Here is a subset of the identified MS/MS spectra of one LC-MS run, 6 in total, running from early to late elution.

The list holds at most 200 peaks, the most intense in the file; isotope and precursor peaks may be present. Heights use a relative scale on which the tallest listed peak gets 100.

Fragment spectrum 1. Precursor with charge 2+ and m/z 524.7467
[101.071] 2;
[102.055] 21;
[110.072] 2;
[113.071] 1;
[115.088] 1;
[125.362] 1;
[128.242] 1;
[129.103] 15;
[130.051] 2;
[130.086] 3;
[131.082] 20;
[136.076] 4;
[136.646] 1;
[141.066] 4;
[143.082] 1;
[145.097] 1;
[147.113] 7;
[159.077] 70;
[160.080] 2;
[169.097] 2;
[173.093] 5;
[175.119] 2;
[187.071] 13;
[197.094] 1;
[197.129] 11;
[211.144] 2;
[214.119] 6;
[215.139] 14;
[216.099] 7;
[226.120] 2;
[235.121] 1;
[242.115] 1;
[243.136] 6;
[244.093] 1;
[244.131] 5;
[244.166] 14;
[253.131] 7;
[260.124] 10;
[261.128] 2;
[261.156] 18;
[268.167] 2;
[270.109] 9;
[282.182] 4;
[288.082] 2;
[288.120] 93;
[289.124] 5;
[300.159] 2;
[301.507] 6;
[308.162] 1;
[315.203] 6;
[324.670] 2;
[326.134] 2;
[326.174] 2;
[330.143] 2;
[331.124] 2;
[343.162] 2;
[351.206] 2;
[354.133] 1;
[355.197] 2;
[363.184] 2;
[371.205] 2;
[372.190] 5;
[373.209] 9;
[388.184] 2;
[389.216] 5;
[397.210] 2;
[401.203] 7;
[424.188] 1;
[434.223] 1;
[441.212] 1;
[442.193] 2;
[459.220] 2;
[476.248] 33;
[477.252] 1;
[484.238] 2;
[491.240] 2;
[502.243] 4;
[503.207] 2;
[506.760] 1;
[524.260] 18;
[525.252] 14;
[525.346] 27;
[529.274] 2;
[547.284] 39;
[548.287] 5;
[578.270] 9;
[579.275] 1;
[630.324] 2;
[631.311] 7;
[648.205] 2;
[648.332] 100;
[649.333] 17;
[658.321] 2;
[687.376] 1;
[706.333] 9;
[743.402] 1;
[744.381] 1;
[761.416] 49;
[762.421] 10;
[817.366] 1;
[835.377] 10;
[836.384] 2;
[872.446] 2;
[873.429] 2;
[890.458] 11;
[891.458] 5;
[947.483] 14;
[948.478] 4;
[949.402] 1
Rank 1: VNEQSGAGMR
Probability correct: 90%
Calculated mass: 1047.4767 Da
Mass error: +2.0 ppm
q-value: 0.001
Observed mass: 1047.479 Da
Residues whose order the peaks leave open: V1-N2, G8-M9
Fragment matches: 175.119 -> y1 | 363.184 -> y3 | 434.223 -> y4 | 491.240 -> y5 | 578.270 -> y6 | 706.333 -> y7 | 835.377 -> y8 | 214.119 -> b2 | 343.162 -> b3 | 817.366 -> y8-H2O | 197.094 -> b2-NH3 | 326.134 -> b3-NH3 | 101.071 -> imm. Q | 102.055 -> imm. E | 579.275 -> y6 13C | 836.384 -> y8 13C

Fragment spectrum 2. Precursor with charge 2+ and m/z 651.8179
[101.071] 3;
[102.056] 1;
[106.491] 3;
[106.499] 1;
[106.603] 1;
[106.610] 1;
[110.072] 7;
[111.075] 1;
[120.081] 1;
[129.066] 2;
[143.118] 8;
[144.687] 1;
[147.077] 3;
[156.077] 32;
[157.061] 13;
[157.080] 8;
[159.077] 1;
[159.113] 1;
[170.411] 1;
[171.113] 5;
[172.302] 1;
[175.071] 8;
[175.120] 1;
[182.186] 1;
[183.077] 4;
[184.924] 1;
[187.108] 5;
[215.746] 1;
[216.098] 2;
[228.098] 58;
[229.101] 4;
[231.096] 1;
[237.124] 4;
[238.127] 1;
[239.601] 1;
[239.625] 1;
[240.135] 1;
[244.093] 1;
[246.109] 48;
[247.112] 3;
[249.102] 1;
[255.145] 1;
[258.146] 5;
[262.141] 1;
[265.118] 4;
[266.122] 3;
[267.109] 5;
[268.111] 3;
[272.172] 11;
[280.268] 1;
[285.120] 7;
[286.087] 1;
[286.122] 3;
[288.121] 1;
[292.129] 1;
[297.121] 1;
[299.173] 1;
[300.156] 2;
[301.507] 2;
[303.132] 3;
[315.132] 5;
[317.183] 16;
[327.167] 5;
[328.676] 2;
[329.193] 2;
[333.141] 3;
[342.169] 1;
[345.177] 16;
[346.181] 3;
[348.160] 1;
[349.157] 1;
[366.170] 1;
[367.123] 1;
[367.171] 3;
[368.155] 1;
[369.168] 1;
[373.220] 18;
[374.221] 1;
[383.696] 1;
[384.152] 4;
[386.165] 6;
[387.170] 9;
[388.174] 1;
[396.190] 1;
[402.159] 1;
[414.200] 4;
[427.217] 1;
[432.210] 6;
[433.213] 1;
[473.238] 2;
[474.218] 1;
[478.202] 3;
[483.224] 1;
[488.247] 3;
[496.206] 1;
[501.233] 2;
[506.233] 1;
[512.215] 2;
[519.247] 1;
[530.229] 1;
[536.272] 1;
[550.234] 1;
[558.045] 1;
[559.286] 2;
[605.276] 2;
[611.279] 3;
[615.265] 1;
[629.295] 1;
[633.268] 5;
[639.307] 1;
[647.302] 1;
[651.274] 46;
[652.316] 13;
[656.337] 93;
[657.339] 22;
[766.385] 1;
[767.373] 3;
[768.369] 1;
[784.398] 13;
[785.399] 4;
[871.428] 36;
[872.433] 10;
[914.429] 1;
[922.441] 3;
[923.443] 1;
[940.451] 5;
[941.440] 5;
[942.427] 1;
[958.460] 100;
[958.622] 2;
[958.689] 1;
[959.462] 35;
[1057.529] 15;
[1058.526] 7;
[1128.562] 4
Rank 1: SSAVSSQPADTPR
Probability correct: 99%
Calculated mass: 1301.6212 Da
Mass error: +0.1 ppm
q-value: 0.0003
Observed mass: 1301.621 Da
Residues whose order the peaks leave open: none
Fragment matches: 175.120 -> y1 | 272.172 -> y2 | 373.220 -> y3 | 488.247 -> y4 | 559.286 -> y5 | 656.337 -> y6 | 328.676 -> y6++ | 784.398 -> y7 | 871.428 -> y8 | 958.460 -> y9 | 1057.529 -> y10 | 1128.562 -> y11 | 175.071 -> b2 | 246.109 -> b3 | 345.177 -> b4 | 432.210 -> b5 | 519.247 -> b6 | 647.302 -> b7 | 255.145 -> y2-NH3 | 639.307 -> y6-NH3 | 766.385 -> y7-H2O | 767.373 -> y7-NH3 | 383.696 -> y7-H2O++ | 427.217 -> y8-H2O++ | 940.451 -> y9-H2O | 941.440 -> y9-NH3 | 157.061 -> b2-H2O | 228.098 -> b3-H2O | 327.167 -> b4-H2O | 414.200 -> b5-H2O | 501.233 -> b6-H2O | 629.295 -> b7-H2O | 147.077 -> a2 | 317.183 -> a4 | 143.118 -> internal AV-CO | 159.077 -> internal SA | 159.113 -> internal VS-CO | 171.113 -> internal AV | 187.108 -> internal VS | 216.098 -> internal SQ | 240.135 -> internal SAV-H2O | 258.146 -> internal SAV | 285.120 -> internal SSQ-H2O | 288.121 -> internal ADT | 303.132 -> internal SSQ | 101.071 -> imm. Q | 229.101 -> b3-H2O 13C | 247.112 -> b3 13C | 346.181 -> b4 13C | 374.221 -> y3 13C | 433.213 -> b5 13C | 657.339 -> y6 13C | 768.369 -> y7-NH3 13C | 785.399 -> y7 13C | 872.433 -> y8 13C | 959.462 -> y9 13C | 1058.526 -> y10 13C

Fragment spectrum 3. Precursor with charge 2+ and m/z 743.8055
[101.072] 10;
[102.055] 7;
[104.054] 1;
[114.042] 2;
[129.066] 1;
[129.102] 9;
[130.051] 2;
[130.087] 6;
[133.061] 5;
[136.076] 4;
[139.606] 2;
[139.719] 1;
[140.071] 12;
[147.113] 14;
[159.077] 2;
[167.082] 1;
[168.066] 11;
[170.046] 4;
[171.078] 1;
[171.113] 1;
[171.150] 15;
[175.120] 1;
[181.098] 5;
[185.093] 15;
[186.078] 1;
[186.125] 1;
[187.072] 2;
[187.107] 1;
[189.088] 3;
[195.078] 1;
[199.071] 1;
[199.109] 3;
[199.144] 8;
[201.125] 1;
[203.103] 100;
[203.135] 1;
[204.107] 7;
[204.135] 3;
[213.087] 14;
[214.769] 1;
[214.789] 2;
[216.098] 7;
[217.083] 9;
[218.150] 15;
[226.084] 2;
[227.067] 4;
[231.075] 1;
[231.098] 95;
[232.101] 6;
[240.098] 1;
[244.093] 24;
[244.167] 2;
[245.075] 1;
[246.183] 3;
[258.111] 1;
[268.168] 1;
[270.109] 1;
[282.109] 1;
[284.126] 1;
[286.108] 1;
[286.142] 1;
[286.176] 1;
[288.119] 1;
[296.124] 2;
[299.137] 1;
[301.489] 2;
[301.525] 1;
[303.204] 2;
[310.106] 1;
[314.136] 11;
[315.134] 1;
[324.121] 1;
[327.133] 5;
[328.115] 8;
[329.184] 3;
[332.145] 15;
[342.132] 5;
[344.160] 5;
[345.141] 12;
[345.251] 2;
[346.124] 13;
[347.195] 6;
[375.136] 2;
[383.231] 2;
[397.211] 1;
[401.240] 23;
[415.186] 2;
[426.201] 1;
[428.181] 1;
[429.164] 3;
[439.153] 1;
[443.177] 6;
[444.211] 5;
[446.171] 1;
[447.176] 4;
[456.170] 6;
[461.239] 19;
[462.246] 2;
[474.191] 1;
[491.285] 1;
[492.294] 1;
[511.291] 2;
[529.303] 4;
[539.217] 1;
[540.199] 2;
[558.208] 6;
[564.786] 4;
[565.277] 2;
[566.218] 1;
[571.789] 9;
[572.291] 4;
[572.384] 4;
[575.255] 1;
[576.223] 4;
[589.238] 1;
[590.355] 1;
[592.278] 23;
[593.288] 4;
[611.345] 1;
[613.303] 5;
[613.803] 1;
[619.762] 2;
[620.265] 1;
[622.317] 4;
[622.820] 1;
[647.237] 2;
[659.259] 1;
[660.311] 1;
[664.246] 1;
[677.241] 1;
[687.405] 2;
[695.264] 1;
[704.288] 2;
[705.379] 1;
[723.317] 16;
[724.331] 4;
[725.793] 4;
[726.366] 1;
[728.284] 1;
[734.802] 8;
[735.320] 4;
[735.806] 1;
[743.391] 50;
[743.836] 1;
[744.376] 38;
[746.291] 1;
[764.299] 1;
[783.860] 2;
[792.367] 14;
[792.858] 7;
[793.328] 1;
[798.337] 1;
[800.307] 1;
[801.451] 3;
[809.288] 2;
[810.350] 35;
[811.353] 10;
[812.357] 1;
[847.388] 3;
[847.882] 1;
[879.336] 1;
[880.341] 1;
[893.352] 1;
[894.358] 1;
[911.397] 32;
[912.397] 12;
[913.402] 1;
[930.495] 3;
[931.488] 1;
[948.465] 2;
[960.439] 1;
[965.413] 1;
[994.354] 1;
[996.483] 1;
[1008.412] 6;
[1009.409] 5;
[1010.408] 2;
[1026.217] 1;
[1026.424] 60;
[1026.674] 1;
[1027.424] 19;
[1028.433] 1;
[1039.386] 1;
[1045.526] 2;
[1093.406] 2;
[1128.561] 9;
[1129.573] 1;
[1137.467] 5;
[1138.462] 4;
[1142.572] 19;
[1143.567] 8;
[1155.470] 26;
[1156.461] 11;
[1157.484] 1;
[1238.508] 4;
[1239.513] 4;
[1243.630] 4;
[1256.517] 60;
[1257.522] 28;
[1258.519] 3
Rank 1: TETEDTSMMNEAK
Probability correct: 99%
Calculated mass: 1485.5963 Da
Mass error: +0.1 ppm
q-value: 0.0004
Observed mass: 1485.596 Da
Residues whose order the peaks leave open: T1-E2
Fragment matches: 147.113 -> y1 | 218.150 -> y2 | 347.195 -> y3 | 461.239 -> y4 | 592.278 -> y5 | 723.317 -> y6 | 810.350 -> y7 | 911.397 -> y8 | 1026.424 -> y9 | 1155.470 -> y10 | 1256.517 -> y11 | 231.098 -> b2 | 332.145 -> b3 | 764.299 -> b7 | 129.102 -> y1-H2O | 130.087 -> y1-NH3 | 201.125 -> y2-NH3 | 329.184 -> y3-H2O | 444.211 -> y4-NH3 | 575.255 -> y5-NH3 | 793.328 -> y7-NH3 | 1008.412 -> y9-H2O | 1137.467 -> y10-H2O | 1238.508 -> y11-H2O | 619.762 -> y11-H2O++ | 213.087 -> b2-H2O | 314.136 -> b3-H2O | 443.177 -> b4-H2O | 558.208 -> b5-H2O | 659.259 -> b6-H2O | 746.291 -> b7-H2O | 203.103 -> a2 | 734.802 -> precursor-H2O++ | 171.078 -> internal TS-H2O | 189.088 -> internal TS | 199.071 -> internal DT-H2O | 216.098 -> internal NE-CO | 217.083 -> internal DT | 226.084 -> internal NE-H2O | 227.067 -> internal ED-H2O | 244.093 -> internal NE | 245.075 -> internal ED | 328.115 -> internal TED-H2O | 346.124 -> internal TED | 375.136 -> internal MNE | 446.171 -> internal MNEA | 447.176 -> internal TEDT | 102.055 -> imm. E | 104.054 -> imm. M | 204.107 -> a2 13C | 232.101 -> b2 13C | 462.246 -> y4 13C | 620.265 -> y11-H2O++ 13C | 811.353 -> y7 13C | 812.357 -> y7 13C2 | 912.397 -> y8 13C | 913.402 -> y8 13C2 | 1009.409 -> y9-H2O 13C | 1010.408 -> y9-H2O 13C2 | 1027.424 -> y9 13C | 1028.433 -> y9 13C2 | 1138.462 -> y10-H2O 13C | 1239.513 -> y11-H2O 13C | 1257.522 -> y11 13C | 1258.519 -> y11 13C2

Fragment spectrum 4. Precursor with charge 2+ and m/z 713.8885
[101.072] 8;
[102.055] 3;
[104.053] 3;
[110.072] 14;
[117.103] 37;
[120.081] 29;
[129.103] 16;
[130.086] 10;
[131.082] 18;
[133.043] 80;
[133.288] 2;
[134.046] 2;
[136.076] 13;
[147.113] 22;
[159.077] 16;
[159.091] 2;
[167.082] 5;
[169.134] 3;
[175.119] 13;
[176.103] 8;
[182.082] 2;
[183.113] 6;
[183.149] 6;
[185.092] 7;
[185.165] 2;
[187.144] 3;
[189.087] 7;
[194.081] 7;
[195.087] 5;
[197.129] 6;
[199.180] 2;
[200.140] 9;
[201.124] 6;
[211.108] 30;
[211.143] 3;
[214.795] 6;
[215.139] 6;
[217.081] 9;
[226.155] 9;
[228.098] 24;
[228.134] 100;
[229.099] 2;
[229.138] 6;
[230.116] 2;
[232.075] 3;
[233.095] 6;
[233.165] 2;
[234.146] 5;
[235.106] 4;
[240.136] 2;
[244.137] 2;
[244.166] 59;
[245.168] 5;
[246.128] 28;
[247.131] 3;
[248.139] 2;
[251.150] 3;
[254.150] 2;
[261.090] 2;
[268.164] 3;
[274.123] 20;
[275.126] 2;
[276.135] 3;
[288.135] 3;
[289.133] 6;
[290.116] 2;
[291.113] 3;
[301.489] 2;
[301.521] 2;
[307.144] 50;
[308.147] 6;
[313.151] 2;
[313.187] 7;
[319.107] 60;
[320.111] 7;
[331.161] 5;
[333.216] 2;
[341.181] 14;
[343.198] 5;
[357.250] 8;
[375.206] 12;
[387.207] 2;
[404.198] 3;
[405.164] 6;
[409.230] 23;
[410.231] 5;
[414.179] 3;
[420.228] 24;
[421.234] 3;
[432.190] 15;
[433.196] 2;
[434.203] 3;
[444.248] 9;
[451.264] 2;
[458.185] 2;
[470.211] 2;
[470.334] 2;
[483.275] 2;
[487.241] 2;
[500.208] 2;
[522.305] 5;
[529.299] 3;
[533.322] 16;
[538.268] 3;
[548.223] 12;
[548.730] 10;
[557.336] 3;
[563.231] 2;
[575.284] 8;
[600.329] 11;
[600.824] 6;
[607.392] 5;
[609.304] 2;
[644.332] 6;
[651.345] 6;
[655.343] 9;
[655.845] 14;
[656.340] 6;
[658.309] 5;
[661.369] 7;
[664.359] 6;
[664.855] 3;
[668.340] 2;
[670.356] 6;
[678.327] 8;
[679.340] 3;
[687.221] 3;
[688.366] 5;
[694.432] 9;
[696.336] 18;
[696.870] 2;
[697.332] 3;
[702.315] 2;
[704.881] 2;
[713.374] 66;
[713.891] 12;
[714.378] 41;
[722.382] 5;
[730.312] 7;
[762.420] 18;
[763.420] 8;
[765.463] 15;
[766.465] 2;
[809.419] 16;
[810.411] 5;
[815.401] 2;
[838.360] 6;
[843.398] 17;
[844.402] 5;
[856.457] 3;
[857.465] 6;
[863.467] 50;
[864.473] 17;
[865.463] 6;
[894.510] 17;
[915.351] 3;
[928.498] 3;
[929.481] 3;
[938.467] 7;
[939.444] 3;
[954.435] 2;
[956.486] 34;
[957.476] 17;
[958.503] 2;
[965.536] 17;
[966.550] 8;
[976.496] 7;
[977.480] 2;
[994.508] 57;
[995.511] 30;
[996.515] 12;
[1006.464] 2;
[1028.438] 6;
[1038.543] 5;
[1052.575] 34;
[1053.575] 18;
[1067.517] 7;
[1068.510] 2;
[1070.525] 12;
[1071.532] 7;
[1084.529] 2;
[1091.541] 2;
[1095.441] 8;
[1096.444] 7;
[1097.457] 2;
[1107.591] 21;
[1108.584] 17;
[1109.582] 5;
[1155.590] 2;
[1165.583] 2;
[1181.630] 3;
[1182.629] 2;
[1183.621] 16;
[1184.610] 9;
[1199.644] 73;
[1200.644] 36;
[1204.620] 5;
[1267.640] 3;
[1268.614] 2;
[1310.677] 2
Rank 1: VQFSAEASHLLPK
Probability correct: 99%
Calculated mass: 1425.7616 Da
Mass error: +0.6 ppm
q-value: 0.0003
Observed mass: 1425.762 Da
Residues whose order the peaks leave open: none
Fragment matches: 147.113 -> y1 | 244.166 -> y2 | 357.250 -> y3 | 470.334 -> y4 | 607.392 -> y5 | 694.432 -> y6 | 765.463 -> y7 | 894.510 -> y8 | 965.536 -> y9 | 483.275 -> y9++ | 1052.575 -> y10 | 1199.644 -> y11 | 600.329 -> y11++ | 664.359 -> y12++ | 228.134 -> b2 | 375.206 -> b3 | 1070.525 -> b10 | 1183.621 -> b11 | 129.103 -> y1-H2O | 130.086 -> y1-NH3 | 226.155 -> y2-H2O | 1181.630 -> y11-H2O | 1310.677 -> y12-NH3 | 655.343 -> y12-H2O++ | 655.845 -> y12-NH3++ | 211.108 -> b2-NH3 | 939.444 -> b9-H2O | 1165.583 -> b11-H2O | 200.140 -> a2 | 704.881 -> precursor-H2O++ | 713.891 -> precursor++ | 434.203 -> internal QFSA | 451.264 -> internal SHLL | 101.072 -> imm. Q | 102.055 -> imm. E | 110.072 -> imm. H | 120.081 -> imm. F | 229.138 -> b2 13C | 245.168 -> y2 13C | 664.855 -> y12++ 13C | 766.465 -> y7 13C | 1053.575 -> y10 13C | 1071.532 -> b10 13C | 1182.629 -> y11-H2O 13C | 1200.644 -> y11 13C
Likely interfering peptide: SAC[Carbamidomethyl]LMTTQLIC[Carbamidomethyl]K, charge 2, m/z 713.35; its peaks: 159.077 -> b2 | 307.144 -> y2 | 319.107 -> b3 | 420.228 -> y3 | 432.190 -> b4 | 563.231 -> b5 | 661.369 -> y5 | 762.420 -> y6 | 863.467 -> y7 | 994.508 -> y8 | 1107.591 -> y9

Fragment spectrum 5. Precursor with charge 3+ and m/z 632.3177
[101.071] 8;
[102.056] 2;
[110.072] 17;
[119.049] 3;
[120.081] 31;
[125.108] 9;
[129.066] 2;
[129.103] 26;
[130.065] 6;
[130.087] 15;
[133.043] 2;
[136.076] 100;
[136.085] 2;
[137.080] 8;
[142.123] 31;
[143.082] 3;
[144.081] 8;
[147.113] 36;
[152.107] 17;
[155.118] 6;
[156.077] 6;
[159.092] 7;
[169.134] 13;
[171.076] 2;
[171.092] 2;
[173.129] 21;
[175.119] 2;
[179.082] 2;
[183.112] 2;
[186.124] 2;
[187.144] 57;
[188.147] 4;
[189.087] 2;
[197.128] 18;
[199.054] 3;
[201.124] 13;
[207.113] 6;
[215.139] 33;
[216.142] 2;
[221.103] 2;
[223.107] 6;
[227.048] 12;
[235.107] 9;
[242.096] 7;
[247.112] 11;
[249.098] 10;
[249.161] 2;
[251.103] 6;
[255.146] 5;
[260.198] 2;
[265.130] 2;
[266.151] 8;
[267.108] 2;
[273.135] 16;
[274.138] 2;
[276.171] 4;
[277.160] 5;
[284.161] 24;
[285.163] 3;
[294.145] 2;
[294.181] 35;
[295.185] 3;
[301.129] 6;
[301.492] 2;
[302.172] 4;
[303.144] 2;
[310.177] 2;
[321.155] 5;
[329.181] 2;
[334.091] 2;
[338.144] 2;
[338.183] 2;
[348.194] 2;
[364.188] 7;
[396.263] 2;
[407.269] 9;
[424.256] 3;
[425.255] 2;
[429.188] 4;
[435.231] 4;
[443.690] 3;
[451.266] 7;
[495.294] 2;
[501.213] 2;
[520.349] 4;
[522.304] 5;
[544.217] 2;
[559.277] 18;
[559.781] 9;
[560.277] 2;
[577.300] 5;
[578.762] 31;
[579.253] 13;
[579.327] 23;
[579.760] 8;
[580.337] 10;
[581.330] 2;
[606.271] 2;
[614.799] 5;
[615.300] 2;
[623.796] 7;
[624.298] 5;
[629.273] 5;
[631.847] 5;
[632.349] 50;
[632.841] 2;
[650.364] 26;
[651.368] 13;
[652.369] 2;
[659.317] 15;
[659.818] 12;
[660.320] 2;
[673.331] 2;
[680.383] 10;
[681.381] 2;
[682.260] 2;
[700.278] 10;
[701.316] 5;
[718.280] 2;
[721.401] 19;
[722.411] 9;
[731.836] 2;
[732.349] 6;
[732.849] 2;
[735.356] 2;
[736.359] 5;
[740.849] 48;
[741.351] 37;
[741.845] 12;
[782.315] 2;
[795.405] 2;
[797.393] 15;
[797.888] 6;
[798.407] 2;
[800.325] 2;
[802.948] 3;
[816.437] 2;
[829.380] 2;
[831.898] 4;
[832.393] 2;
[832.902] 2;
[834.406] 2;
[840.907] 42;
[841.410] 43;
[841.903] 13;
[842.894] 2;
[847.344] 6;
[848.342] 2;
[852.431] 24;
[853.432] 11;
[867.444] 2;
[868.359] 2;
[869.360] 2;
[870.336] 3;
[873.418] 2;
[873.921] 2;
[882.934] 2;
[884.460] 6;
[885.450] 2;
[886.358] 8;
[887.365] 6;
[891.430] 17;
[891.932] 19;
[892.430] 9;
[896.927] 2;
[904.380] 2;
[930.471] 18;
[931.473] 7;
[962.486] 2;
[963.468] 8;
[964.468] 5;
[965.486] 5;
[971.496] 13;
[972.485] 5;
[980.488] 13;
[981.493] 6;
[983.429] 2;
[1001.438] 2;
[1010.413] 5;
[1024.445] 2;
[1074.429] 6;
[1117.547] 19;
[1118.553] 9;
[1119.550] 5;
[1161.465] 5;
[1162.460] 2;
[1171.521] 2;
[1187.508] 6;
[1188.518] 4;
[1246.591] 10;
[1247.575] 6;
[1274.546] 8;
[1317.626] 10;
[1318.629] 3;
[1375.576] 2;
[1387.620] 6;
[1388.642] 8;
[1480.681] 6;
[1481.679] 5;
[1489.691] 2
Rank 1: LTSIYAEHQGDC[Carbamidomethyl]LLFK
Probability correct: 99%
Calculated mass: 1893.9295 Da
Mass error: +0.9 ppm
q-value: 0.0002
Observed mass: 1893.931 Da
Residues whose order the peaks leave open: none
Fragment matches: 147.113 -> y1 | 294.181 -> y2 | 407.269 -> y3 | 520.349 -> y4 | 680.383 -> y5 | 795.405 -> y6 | 852.431 -> y7 | 980.488 -> y8 | 1117.547 -> y9 | 559.277 -> y9++ | 1246.591 -> y10 | 623.796 -> y10++ | 1317.626 -> y11 | 659.317 -> y11++ | 1480.681 -> y12 | 740.849 -> y12++ | 797.393 -> y13++ | 840.907 -> y14++ | 891.430 -> y15++ | 215.139 -> b2 | 302.172 -> b3 | 129.103 -> y1-H2O | 130.087 -> y1-NH3 | 276.171 -> y2-H2O | 962.486 -> y8-H2O | 963.468 -> y8-NH3 | 614.799 -> y10-H2O++ | 731.836 -> y12-H2O++ | 831.898 -> y14-H2O++ | 197.128 -> b2-H2O | 284.161 -> b3-H2O | 187.144 -> a2 | 171.076 -> internal TS-H2O | 173.129 -> internal SI-CO | 183.112 -> internal SI-H2O | 189.087 -> internal TS | 201.124 -> internal SI | 207.113 -> internal YA-CO | 235.107 -> internal YA | 249.098 -> internal EH-H2O | 267.108 -> internal EH | 338.144 -> internal AEH | 348.194 -> internal IYA | 364.188 -> internal SIY | 501.213 -> internal YAEH | 101.071 -> imm. Q | 102.056 -> imm. E | 110.072 -> imm. H | 120.081 -> imm. F | 133.043 -> imm. C(cam) | 136.076 -> imm. Y | 137.080 -> imm. Y 13C | 188.147 -> a2 13C | 216.142 -> b2 13C | 285.163 -> b3-H2O 13C | 295.185 -> y2 13C | 559.781 -> y9++ 13C | 615.300 -> y10-H2O++ 13C | 624.298 -> y10++ 13C | 659.818 -> y11++ 13C | 660.320 -> y11++ 13C2 | 681.381 -> y5 13C | 741.351 -> y12++ 13C | 797.888 -> y13++ 13C | 832.393 -> y14-H2O++ 13C | 832.902 -> y14-H2O++ 13C2 | 841.410 -> y14++ 13C | 853.432 -> y7 13C | 891.932 -> y15++ 13C | 892.430 -> y15++ 13C2 | 964.468 -> y8-NH3 13C | 981.493 -> y8 13C | 1118.553 -> y9 13C | 1119.550 -> y9 13C2 | 1318.629 -> y11 13C | 1481.679 -> y12 13C

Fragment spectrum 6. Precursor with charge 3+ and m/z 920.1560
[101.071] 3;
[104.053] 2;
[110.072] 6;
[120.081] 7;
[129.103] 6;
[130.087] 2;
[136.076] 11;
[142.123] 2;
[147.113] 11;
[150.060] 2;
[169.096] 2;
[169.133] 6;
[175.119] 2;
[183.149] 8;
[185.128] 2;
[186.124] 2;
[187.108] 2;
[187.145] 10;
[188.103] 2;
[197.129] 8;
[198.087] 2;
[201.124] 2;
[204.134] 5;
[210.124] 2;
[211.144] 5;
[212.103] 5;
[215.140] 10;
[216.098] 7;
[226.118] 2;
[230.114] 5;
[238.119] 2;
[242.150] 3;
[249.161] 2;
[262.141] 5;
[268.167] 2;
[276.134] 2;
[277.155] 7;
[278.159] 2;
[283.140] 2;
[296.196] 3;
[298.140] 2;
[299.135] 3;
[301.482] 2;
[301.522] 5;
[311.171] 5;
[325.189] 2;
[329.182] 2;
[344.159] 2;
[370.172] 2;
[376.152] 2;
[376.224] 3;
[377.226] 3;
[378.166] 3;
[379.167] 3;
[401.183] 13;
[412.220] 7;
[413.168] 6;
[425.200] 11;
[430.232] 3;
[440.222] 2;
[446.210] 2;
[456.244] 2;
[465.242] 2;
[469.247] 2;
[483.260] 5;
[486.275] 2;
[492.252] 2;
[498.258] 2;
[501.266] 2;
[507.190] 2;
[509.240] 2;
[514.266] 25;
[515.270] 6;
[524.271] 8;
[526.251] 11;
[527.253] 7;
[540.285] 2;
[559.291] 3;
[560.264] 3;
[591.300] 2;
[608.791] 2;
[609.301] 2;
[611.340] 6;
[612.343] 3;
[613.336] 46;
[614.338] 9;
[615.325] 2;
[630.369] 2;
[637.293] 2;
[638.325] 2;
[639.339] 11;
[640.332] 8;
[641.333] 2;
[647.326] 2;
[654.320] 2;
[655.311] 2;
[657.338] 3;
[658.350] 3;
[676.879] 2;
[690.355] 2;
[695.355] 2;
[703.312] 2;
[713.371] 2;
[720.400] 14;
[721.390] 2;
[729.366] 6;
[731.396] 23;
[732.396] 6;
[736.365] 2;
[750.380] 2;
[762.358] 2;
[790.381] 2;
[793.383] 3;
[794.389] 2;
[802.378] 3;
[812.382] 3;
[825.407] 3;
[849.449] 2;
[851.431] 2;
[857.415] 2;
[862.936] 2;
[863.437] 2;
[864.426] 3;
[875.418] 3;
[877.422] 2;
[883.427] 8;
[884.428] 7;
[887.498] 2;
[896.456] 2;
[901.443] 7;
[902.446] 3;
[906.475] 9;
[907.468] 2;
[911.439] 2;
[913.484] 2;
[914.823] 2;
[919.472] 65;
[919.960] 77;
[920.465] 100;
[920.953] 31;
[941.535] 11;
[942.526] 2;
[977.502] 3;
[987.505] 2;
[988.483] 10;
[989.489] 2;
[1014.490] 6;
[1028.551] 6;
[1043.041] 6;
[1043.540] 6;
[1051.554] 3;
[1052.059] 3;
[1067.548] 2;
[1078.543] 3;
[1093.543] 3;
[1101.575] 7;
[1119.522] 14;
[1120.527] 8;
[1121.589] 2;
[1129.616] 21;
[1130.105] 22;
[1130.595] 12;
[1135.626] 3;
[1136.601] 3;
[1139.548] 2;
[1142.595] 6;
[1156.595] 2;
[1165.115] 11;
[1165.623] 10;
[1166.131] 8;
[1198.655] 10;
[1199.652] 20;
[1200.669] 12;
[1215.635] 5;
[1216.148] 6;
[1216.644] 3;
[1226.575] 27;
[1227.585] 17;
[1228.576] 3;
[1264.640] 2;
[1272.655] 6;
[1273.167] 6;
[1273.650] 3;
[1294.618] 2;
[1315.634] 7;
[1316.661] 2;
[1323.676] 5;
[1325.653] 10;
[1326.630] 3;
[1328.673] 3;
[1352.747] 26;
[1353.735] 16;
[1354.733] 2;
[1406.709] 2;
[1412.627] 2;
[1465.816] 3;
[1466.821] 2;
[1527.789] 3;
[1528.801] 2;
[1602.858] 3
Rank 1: LTNTAGVQEELHLPLNSPLPGSELTK
Probability correct: 99%
Calculated mass: 2757.4549 Da
Mass error: -3.2 ppm
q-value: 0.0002
Observed mass: 2757.446 Da
Residues whose order the peaks leave open: L1-T2, G6-V7, Q8-L11, P14-L15, P18-L19, P20-T25
Fragment matches: 147.113 -> y1 | 731.396 -> y7 | 941.535 -> y9 | 1028.551 -> y10 | 1142.595 -> y11 | 1352.747 -> y13 | 676.879 -> y13++ | 1465.816 -> y14 | 1602.858 -> y15 | 1051.554 -> y19++ | 1129.616 -> y21++ | 1165.115 -> y22++ | 1215.635 -> y23++ | 1272.655 -> y24++ | 215.140 -> b2 | 329.182 -> b3 | 430.232 -> b4 | 501.266 -> b5 | 1156.595 -> b11 | 647.326 -> b12++ | 1406.709 -> b13 | 129.103 -> y1-H2O | 130.087 -> y1-NH3 | 713.371 -> y7-H2O | 1043.041 -> y19-NH3++ | 197.129 -> b2-H2O | 311.171 -> b3-H2O | 412.220 -> b4-H2O | 483.260 -> b5-H2O | 540.285 -> b6-H2O | 639.339 -> b7-H2O | 640.332 -> b7-NH3 | 896.456 -> b9-H2O | 1139.548 -> b11-NH3 | 638.325 -> b12-H2O++ | 695.355 -> b13-NH3++ | 187.145 -> a2 | 212.103 -> internal TAG-H2O | 230.114 -> internal TAG | 299.135 -> internal NSP | 325.189 -> internal PLN | 101.071 -> imm. Q | 110.072 -> imm. H | 641.333 -> b7-NH3 13C | 732.396 -> y7 13C | 1043.540 -> y19-NH3++ 13C | 1052.059 -> y19++ 13C | 1165.623 -> y22++ 13C | 1166.131 -> y22++ 13C2 | 1273.167 -> y24++ 13C | 1466.821 -> y14 13C

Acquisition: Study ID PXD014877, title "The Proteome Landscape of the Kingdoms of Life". Conditions of this sample: organism: Gallus gallus; fraction: high-pH fraction 7. Cleaved with trypsin. Mass spectrometer: Q Exactive. Fragmentation method: HCD.